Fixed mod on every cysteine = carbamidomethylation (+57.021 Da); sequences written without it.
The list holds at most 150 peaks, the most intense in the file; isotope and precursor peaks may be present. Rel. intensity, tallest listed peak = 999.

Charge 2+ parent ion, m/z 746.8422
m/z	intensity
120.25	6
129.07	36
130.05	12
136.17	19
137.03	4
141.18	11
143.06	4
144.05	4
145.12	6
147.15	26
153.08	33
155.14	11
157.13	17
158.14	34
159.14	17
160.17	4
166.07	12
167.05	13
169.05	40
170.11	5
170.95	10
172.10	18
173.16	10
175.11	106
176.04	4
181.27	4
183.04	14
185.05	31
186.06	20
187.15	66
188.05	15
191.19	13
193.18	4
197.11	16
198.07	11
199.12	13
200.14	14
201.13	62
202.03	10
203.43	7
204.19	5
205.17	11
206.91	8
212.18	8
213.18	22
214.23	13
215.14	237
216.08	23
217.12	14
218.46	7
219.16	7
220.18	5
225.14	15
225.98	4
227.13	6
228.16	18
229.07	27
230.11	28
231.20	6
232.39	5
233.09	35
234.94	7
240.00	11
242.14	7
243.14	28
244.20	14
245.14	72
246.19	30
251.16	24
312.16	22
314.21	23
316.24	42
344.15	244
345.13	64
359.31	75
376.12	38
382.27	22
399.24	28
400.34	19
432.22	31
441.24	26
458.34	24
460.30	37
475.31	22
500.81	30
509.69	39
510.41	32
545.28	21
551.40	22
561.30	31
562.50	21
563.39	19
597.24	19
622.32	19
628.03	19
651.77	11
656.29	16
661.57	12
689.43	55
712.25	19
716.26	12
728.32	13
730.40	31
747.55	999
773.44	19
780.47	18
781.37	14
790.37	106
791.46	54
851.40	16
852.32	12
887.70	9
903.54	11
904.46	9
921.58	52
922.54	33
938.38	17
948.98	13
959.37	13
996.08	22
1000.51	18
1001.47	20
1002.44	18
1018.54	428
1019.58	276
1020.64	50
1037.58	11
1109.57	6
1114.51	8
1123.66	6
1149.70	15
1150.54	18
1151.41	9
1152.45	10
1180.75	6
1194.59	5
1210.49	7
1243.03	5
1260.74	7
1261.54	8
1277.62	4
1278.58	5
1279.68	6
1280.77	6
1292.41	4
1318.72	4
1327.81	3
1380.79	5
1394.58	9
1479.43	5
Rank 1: VDEMPMTQSDIAR - 99%
Chemical formula: C60H101N17O23S2
Calculated mass: 1491.6698 Da
Mass error: +0.1 ppm
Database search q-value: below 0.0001
Protein's organism: Mycolicibacterium smegmatis
Fragment annotation: 157.13 y1-H2O, 158.14 y1-NH3, 175.11 y1, 187.15 a2, 197.11 b2-H2O, 215.14 b2, 228.16 y2-H2O, 246.19 y2, 316.24 a3, 344.15 b3, 359.31 y3, 475.31 b4, 509.69 y9(2+), 561.30 y5, 689.43 y6, 773.44 y7-NH3, 790.37 y7, 791.46 y7 iso1, 903.54 y8-H2O, 921.58 y8, 922.54 y8 iso1, 1000.51 y9-H2O, 1018.54 y9, 1019.58 y9 iso1

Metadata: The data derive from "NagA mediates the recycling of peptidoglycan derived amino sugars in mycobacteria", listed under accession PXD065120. Organism(s): Mycolicibacterium smegmatis. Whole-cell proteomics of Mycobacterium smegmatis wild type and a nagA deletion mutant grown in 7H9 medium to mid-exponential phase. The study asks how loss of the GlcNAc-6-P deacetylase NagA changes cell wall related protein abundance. Sample details: material: whole cells; medium: Middlebrook 7H9; time: mid-exponential phase (OD600 0.8); genotype: wild type. Enzyme: trypsin. Spectrometer: Orbitrap Fusion. Low-resolution MS/MS; allow 0.5 m/z on fragment masses.